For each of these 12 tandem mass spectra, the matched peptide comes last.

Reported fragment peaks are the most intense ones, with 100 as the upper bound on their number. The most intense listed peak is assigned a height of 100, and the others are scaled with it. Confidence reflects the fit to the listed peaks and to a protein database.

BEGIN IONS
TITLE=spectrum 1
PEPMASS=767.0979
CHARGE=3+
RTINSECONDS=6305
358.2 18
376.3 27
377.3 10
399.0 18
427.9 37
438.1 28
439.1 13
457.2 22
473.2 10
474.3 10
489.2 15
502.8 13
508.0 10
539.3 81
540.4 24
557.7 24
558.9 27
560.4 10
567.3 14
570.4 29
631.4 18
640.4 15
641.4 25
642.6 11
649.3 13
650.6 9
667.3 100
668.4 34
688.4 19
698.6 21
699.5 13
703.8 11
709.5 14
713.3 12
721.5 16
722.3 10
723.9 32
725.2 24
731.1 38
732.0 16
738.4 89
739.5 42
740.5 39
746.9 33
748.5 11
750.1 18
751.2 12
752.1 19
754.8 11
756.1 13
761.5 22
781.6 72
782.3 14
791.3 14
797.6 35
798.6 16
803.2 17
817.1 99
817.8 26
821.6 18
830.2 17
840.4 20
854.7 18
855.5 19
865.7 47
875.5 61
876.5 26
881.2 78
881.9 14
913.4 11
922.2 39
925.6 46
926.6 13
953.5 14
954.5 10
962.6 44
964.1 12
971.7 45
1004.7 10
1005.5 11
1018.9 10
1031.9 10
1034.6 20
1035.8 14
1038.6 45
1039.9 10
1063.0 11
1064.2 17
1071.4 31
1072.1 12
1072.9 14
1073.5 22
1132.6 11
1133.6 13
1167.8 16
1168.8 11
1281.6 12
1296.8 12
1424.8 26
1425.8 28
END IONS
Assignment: [TMT6plex]-QVIAGVGALEQEHAQYK[TMT6plex]
Chance of being right: 99%
Bonds covered: 14 of 16
Organism: Homo sapiens
Neutral mass: 2298.272 Da
Fragment annotation:
667.3,y3
817.1,b14(2+)
738.4,y4
539.3,y2
881.2,b15(2+)
781.6,b13(2+)
875.5,y5
865.7,y14(2+)
925.6,b8
971.7,y16(2+)
1038.6,b9
962.6,b16(2+)
739.5,y4 13C
922.2,y15(2+)
797.6,b6
668.4,y3 13C
570.4,b3
1425.8,b12 13C
376.3,y1
1424.8,b12
876.5,y5 13C
641.4,b4
540.4,y2 13C
457.2,b2
752.1,y11(2+)
358.2,b1
631.4,y8(2+)
830.2,y13(2+)
798.6,b6 13C
502.8,y6(2+)
926.6,b8 13C
642.6,b4 13C
1132.6,y7
1004.7,y6

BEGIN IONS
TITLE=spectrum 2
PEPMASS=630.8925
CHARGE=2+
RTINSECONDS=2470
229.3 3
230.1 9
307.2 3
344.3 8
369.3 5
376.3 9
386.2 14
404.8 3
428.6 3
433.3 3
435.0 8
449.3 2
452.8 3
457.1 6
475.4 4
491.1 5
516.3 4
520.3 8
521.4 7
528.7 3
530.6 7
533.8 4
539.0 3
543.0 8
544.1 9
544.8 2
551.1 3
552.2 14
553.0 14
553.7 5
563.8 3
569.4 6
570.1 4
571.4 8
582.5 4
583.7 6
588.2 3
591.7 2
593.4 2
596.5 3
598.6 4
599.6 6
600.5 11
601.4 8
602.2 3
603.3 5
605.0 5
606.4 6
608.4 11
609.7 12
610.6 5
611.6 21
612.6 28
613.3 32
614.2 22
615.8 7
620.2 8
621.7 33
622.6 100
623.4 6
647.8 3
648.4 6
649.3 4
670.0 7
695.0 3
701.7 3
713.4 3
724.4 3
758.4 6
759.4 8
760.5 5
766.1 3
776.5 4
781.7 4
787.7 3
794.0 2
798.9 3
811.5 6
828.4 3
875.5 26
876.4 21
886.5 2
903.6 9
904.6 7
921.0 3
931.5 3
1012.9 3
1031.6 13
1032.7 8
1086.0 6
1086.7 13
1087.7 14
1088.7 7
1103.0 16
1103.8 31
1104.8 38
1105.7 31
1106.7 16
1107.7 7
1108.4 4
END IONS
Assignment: [TMT6plex]-RVQGASGK[TMT6plex]
Chance of being right: 99%
Bonds covered: 6 of 7
Organism: Homo sapiens
Neutral mass: 1259.770 Da
Fragment annotation:
621.7,prec-H2O(2+)
613.3,b3
875.5,y7
386.2,b1
376.3,y1
759.4,y6-NH3
520.3,y3
648.4,y5
758.4,y6-H2O
811.5,b6-NH3
760.5,y6-NH3 13C
776.5,y6
649.3,y5 13C
828.4,b6
724.4,b5-NH3
596.5,b3-NH3
433.3,y2

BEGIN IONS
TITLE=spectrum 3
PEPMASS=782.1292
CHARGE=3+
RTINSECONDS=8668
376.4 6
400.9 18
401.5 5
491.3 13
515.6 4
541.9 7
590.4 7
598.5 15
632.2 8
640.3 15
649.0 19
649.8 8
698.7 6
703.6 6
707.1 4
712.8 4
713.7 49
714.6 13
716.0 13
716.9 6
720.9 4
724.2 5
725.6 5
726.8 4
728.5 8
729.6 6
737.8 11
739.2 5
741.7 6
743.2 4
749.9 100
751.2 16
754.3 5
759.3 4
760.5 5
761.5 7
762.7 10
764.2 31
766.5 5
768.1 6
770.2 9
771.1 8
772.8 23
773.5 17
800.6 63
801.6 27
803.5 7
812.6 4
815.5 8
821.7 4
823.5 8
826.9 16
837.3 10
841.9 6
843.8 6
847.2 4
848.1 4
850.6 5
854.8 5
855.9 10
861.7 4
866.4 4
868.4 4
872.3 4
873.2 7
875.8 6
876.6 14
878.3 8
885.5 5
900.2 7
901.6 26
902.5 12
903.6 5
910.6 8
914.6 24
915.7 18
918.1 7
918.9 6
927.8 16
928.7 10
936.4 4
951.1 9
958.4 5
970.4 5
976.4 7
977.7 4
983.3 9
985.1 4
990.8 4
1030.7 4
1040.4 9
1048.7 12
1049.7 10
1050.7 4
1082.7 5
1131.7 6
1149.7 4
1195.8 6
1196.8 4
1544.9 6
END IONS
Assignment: [TMT6plex]-VSIAQWPALTFTPLVDK[TMT6plex]
Chance of being right: 99%
Bonds covered: 12 of 16
Organism: Homo sapiens
Neutral mass: 2343.366 Da
Fragment annotation:
800.6,y5
713.7,b11-H2O(2+)
764.2,b12-H2O(2+)
801.6,y5 13C
901.6,y6
914.6,b6
772.8,b12(2+)
649.0,b10(2+)
400.9,y5(2+)
915.7,b6 13C
927.8,b15(2+)
598.5,b9(2+)
491.3,y2
716.0,y11(2+)
902.5,y6 13C
1048.7,y7
878.3,b14(2+)
632.2,y9(2+)
728.5,b5
590.4,y3
541.9,b8(2+)
873.2,y13(2+)
376.4,y1
1195.8,b9
703.6,y4
1544.9,b12
1131.7,y8-H2O
1082.7,b8
1196.8,b9 13C
1149.7,y8
985.1,b16(2+)
821.7,b13(2+)
1030.7,y7-H2O

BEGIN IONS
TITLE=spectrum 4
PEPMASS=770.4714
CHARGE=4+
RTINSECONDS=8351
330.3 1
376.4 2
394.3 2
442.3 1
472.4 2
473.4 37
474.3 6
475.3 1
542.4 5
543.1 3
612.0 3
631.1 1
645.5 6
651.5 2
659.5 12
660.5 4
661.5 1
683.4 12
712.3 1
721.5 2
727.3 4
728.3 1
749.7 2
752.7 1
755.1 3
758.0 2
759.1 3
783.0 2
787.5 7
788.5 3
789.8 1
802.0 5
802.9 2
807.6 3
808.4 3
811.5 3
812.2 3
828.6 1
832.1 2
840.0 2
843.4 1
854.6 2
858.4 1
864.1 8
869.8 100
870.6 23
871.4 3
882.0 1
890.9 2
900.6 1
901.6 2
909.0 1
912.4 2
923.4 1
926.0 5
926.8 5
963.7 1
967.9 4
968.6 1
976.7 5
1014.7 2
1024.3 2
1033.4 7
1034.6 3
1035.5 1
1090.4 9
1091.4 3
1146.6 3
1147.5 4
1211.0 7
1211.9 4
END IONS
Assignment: [TMT6plex]-VINLGK[TMT6plex]PLTNLGTATLNIQWPK[TMT6plex]
Chance of being right: 99%
Bonds covered: 8 of 21
Organism: Homo sapiens
Neutral mass: 3077.856 Da
Fragment annotation:
869.8,b20(3+)
473.4,y2
659.5,y3
1090.4,b17(2+)
787.5,y4
1033.4,b16(2+)
474.3,y2 13C
542.4,b6(2+)
976.7,b15(2+)
660.5,y3 13C
788.5,y4 13C
755.1,b10(2+)
1014.7,y6
651.5,b4-H2O

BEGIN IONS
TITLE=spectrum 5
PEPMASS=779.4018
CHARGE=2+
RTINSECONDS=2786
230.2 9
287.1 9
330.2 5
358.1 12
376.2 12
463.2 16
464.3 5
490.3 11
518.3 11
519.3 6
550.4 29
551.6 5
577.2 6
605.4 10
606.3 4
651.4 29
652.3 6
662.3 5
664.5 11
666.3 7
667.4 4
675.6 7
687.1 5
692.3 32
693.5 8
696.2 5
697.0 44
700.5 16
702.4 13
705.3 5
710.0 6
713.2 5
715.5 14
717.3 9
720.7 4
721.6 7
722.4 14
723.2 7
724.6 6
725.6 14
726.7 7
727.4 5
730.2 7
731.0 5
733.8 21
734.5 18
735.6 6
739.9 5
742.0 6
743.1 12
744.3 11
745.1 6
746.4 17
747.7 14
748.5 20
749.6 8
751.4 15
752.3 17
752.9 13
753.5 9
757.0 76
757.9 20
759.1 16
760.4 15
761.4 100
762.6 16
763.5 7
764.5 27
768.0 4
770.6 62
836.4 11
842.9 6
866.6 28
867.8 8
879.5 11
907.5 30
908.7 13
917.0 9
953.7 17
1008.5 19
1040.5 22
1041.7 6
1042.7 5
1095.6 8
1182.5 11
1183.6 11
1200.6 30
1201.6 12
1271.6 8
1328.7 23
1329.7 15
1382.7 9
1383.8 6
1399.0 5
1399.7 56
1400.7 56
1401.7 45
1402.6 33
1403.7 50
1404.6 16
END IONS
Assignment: [TMT6plex]-GAC[Carbamidomethyl]SSSGATSSK[TMT6plex]
Chance of being right: 99%
Bonds covered: 10 of 11
Organism: Homo sapiens
Neutral mass: 1556.789 Da
Fragment annotation:
761.4,b6-H2O or y6-H2O
770.6,prec-H2O(2+)
692.3,b5
1200.6,y10
907.5,b8
651.4,y4
550.4,y3
866.6,y7
1040.5,y9
1008.5,b9
463.2,y2
751.4,a6
722.4,y5
376.2,y1
1201.6,y10 13C
518.3,b3
836.4,b7
1182.5,b11
490.3,a3
605.4,b4
287.1,b1
693.5,b5 13C
1271.6,y11
867.8,y7 13C
1095.6,b10
723.2,y5 13C
652.3,y4 13C
1041.7,y9 13C
330.2,a2
464.3,y2 13C
606.3,b4 13C

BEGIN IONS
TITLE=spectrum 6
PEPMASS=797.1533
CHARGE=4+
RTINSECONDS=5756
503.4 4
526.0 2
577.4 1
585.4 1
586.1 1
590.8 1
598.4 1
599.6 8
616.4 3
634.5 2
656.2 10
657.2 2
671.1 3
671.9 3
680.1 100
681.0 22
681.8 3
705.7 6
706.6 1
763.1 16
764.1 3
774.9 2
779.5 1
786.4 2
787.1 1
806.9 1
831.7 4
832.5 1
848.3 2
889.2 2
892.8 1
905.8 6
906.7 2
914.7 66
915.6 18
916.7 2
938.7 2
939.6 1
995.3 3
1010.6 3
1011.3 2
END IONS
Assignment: [TMT6plex]-K[TMT6plex]TC[Carbamidomethyl]TTFIVDSTDPGGTLC[Carbamidomethyl]QC[Carbamidomethyl]GRPR
Chance of being right: 90%
Bonds covered: 4 of 23
Organism: Homo sapiens
Neutral mass: 3184.584 Da
Fragment annotation:
680.1,y12(2+)
914.7,b12(2+)
763.1,b9(2+)
656.2,b7(2+)
599.6,b6(2+)
995.3,y18(2+)
938.7,y17(2+)

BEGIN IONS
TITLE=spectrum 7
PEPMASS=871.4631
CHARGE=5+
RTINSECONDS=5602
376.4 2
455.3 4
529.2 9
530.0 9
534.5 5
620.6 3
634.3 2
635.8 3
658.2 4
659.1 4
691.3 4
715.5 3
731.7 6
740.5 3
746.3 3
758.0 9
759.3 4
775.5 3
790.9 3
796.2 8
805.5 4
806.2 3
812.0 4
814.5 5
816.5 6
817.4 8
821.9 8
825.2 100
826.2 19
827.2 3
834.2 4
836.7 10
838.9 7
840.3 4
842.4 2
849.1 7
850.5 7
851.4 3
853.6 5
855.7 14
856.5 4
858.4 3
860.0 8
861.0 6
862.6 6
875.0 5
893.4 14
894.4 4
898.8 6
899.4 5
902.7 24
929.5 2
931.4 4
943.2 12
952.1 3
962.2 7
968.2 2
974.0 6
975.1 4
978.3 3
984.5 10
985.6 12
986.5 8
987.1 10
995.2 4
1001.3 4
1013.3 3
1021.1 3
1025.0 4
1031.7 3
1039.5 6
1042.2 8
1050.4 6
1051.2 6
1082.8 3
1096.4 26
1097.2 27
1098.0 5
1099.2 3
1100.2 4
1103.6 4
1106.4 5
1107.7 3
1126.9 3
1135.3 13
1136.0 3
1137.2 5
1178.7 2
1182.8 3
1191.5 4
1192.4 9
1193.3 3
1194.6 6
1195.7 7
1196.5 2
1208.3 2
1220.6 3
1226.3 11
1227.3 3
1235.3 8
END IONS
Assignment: [TMT6plex]-AALSQK[TMT6plex]PLNNNNEDDEGISHVPK[TMT6plex]PYGNNDSAK[TMT6plex]
Chance of being right: 99%
Bonds covered: 8 of 31
Organism: Homo sapiens
Neutral mass: 4352.279 Da
Fragment annotation:
825.2,y11(2+)
902.7,b21(3+)
1135.3,b17(2+)
943.2,y13(2+)
1226.3,b19-H2O(2+)
984.5,b14(2+)
529.2,b6(2+)
758.0,y17(3+)
1042.2,b15(2+)
1194.6,y9
376.4,y1

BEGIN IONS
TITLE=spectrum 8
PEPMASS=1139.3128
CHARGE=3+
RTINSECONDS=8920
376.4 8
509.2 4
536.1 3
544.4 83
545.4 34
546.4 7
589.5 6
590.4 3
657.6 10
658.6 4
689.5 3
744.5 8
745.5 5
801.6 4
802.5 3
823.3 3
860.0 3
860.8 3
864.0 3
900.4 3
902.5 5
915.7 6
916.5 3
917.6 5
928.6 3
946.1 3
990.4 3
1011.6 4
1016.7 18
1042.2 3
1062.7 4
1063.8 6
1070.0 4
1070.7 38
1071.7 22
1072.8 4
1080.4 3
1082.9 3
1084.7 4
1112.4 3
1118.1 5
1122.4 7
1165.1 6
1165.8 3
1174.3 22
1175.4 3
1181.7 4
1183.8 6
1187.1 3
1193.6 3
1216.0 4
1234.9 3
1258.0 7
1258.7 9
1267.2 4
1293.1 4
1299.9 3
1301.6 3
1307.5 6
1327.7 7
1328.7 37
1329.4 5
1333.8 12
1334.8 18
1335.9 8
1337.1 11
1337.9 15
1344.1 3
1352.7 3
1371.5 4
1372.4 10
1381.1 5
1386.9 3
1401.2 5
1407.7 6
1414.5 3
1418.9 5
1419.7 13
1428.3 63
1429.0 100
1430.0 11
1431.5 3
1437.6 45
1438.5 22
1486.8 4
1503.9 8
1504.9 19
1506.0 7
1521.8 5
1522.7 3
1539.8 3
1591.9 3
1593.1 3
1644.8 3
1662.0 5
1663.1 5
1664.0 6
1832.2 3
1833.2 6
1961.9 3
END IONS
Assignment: [TMT6plex]-FLVVLNFGDVGLSAGLQASDLPASASLPAK[TMT6plex]
Chance of being right: 99%
Bonds covered: 16 of 29
Organism: Homo sapiens
Neutral mass: 3414.917 Da
Fragment annotation:
544.4,y3
1428.3,b27-H2O(2+)
1070.7,y9
545.4,y3 13C
1071.7,y9 13C
1333.8,b10
1337.1,b25(2+)
657.6,y4
744.5,y5
376.4,y1
1503.9,b12
915.7,b6
589.5,b3
1183.8,y10
745.5,y5 13C
1663.1,b14 13C
1662.0,b14
902.5,y7
801.6,b5
1062.7,b7
658.6,y4 13C
1832.2,b16
1414.5,y27(2+)
1042.2,y20(2+)
1165.8,y10-H2O
860.0,b15(2+)
590.4,b3 13C

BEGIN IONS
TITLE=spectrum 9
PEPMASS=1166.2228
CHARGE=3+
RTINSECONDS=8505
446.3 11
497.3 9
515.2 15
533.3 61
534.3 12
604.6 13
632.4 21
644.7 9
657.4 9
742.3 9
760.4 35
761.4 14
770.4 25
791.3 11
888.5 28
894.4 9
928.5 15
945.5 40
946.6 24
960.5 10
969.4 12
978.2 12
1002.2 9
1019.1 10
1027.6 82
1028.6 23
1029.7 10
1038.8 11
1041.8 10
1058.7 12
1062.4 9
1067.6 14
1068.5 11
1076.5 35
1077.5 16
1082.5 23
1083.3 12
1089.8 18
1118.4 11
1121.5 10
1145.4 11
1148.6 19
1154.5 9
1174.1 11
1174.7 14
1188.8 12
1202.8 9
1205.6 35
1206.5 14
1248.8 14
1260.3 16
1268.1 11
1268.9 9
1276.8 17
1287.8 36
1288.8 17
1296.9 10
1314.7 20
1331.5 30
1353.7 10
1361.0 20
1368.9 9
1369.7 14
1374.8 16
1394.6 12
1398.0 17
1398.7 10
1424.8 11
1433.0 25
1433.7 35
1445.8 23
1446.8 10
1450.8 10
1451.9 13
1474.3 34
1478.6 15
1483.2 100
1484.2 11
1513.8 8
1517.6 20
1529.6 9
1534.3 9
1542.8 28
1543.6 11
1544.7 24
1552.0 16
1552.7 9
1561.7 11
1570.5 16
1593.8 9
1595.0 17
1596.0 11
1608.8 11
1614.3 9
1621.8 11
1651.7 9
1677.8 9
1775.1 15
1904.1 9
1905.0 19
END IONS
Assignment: [TMT6plex]-DAPSGIGSIFLSASELEDGSEEMGQGAVSSSPR
Chance of being right: 99%
Bonds covered: 19 of 32
Organism: Homo sapiens
Neutral mass: 3495.647 Da
Fragment annotation:
1027.6,b9
533.3,y5
945.5,y10
1287.8,b11
760.4,y8
1205.6,y12
1076.5,y11
888.5,y9
770.4,b6
946.6,y10 13C
1445.8,b13
1028.6,b9 13C
632.4,y6
1276.8,b23(2+)
1288.8,b11 13C
1077.5,y11 13C
1374.8,b12
1775.1,b16
1478.6,y15
928.5,y10-NH3
1174.7,b10
761.4,y8 13C
1206.5,y12 13C
534.3,y5 13C
446.3,y4
1038.8,b19(2+)
1446.8,b13 13C
1904.1,b17
657.4,b5
1593.8,y16

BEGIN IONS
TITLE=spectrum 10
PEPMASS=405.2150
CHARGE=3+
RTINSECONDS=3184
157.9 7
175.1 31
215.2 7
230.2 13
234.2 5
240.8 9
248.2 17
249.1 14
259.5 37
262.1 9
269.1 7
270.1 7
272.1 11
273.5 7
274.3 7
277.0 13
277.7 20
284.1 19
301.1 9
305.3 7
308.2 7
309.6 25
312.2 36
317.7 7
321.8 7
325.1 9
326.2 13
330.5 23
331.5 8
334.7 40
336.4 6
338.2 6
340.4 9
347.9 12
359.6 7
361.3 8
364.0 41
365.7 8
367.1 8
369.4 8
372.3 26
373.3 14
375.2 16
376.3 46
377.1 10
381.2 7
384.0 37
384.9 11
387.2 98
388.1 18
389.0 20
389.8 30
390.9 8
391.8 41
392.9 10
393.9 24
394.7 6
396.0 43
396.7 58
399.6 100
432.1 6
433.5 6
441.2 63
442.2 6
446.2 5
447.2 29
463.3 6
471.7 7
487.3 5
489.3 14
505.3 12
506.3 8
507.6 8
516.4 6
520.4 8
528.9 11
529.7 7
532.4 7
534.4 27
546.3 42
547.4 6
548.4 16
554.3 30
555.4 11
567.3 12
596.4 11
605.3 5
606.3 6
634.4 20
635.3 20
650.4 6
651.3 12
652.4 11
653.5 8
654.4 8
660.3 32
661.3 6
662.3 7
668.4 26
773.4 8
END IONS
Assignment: [TMT6plex]-C[Carbamidomethyl]GVNLEHR
Chance of being right: 99%
Bonds covered: 6 of 7
Organism: Homo sapiens
Neutral mass: 1212.623 Da
Fragment annotation:
399.6,prec-H2O(3+)
387.2,b5(2+)
441.2,y3
546.3,b3
334.7,y5(2+)
384.0,y6(2+)
312.2,y2
660.3,b4
175.1,y1
554.3,y4
447.2,b2
668.4,y5
277.7,y4(2+)
555.4,y4 13C
773.4,b5
520.4,b7(2+)
650.4,y5-H2O
442.2,y3 13C
547.4,b3 13C
661.3,b4 13C

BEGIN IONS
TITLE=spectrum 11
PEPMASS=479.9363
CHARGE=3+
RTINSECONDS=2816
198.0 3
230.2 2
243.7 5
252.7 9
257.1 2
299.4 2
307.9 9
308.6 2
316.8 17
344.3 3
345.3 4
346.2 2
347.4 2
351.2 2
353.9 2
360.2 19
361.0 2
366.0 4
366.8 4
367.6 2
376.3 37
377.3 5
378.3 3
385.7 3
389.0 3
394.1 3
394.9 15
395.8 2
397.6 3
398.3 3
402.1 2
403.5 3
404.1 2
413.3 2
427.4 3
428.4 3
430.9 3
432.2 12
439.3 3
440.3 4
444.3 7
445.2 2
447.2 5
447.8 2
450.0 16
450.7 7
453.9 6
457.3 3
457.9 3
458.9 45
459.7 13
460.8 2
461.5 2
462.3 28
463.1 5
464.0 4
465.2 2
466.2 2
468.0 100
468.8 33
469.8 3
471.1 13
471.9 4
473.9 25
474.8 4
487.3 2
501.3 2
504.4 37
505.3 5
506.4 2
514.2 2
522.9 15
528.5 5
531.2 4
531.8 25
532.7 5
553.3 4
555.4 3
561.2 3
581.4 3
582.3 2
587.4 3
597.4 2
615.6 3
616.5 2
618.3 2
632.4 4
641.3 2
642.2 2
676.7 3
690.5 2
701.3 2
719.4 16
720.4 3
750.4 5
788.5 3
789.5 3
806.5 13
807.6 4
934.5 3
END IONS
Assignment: [TMT6plex]-TTEGTSQQK[TMT6plex]
Chance of being right: 99%
Bonds covered: 5 of 8
Organism: Homo sapiens
Neutral mass: 1436.787 Da
Fragment annotation:
468.0,b7(2+)
458.9,b7-H2O(2+)
376.3,y1
504.4,y2
531.8,b8(2+)
473.9,prec-H2O(3+)
360.2,y4(2+) or b5(2+)
316.8,y3(2+)
719.4,b5 or y4
522.9,b8-H2O(2+)
394.9,b6-H2O(2+)
806.5,b6
432.2,b2
252.7,y2(2+)
377.3,y1 13C
505.3,y2 13C
632.4,y3
807.6,b6 13C
561.2,b3
439.3,y6(2+)
934.5,b7

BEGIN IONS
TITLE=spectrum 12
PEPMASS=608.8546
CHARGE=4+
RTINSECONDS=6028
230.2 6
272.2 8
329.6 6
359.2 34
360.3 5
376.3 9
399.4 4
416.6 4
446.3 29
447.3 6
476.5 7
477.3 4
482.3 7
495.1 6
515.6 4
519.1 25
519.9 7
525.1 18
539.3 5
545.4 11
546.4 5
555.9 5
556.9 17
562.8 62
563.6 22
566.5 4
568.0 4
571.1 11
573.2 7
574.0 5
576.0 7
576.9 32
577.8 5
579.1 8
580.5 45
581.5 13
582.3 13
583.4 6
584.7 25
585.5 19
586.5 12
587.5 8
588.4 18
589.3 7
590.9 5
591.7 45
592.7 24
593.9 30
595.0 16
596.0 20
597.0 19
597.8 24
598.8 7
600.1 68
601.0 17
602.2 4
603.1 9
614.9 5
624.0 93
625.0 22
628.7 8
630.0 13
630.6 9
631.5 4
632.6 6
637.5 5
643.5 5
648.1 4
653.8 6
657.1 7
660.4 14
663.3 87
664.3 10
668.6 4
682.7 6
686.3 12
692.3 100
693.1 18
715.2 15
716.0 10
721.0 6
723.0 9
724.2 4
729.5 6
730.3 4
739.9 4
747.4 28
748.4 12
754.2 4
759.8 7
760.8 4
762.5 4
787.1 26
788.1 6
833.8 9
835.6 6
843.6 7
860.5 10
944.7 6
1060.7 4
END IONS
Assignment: [TMT6plex]-K[TMT6plex]APPPPISPTQLSDVSSPR
Chance of being right: 99%
Bonds covered: 10 of 18
Organism: Homo sapiens
Neutral mass: 2431.389 Da
Fragment annotation:
624.0,b8(2+)
580.5,b7(2+)
359.2,y3
593.9,y11(2+)
446.3,y4
747.4,y7
787.1,b11(2+)
660.4,y6
748.4,y7 13C
545.4,y5 or y10(2+)
860.5,y8
723.0,b10(2+)
630.6,a2
272.2,y2
447.3,y4 13C
944.7,b14(2+)
360.3,y3 13C
637.5,y12(2+)

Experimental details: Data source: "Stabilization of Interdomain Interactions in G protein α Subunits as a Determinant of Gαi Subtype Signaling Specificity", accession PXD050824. The sample comes from Homo sapiens. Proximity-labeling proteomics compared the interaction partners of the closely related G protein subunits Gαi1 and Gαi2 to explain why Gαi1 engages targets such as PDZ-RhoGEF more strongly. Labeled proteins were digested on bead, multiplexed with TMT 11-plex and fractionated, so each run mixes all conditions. The protease here was trypsin. The instrument in this experiment was Orbitrap Fusion; ions were fragmented by CID. The fragment scans are low resolution (about ±0.5 m/z).